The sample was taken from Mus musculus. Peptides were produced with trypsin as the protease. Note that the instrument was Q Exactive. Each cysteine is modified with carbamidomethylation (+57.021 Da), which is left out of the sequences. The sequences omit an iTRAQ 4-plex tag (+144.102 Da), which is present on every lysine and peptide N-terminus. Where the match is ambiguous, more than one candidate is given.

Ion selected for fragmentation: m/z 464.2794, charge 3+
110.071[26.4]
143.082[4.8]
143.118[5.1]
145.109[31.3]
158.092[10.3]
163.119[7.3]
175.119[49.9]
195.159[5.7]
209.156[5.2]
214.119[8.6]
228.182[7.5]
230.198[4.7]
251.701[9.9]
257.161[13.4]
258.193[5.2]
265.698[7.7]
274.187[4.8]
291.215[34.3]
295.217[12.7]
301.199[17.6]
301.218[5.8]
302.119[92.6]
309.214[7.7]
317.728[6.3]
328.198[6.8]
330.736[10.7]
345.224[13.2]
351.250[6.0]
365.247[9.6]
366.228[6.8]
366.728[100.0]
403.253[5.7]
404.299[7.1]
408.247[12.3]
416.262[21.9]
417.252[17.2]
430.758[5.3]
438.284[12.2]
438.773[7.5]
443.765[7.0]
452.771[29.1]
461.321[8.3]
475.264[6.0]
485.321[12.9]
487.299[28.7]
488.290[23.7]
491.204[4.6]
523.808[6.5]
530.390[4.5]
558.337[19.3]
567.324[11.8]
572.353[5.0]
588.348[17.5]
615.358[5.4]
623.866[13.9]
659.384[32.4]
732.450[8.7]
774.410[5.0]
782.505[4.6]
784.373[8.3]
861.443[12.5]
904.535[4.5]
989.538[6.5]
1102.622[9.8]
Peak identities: y1 at 175.119, y2 at 274.187, y3 at 345.224, y4 at 416.262, y5 at 487.299, y6 at 558.337, y7 at 659.384, y8 at 774.410, y9 at 861.443, y10(2+) at 567.324, b1 at 258.193, b2 at 530.390, b2(2+) at 265.698, b3(2+) at 309.214, b4 at 732.450, b4(2+) at 366.728, b5(2+) at 417.252, b6 at 904.535, b6(2+) at 452.771, b7(2+) at 488.290, b8(2+) at 523.808, y1-17 at 158.092, y2-17 at 257.161, y3-17 at 328.198, b5-18(2+) at 408.247, b6-18(2+) at 443.765, a1 at 230.198, internal-AA at 143.082, internal-AAA at 214.119, internal-KSD at 475.264, whole tag at 145.109
Best hit: LKSDTAAAAVR
Assignment confidence: confident, 99%
Lower-ranked matches: none
Modified residues: only the fixed ones; Calculated monoisotopic mass: 1389.8183 Da; Error: -1.4 ppm; Bonds covered: 10 of 10; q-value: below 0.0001; Source protein: Ubiquitin-like modifier-activating enzyme 1 (Uba1, Q02053); Taxon: Mus musculus; Precursor neutral mass: 1389.816 Da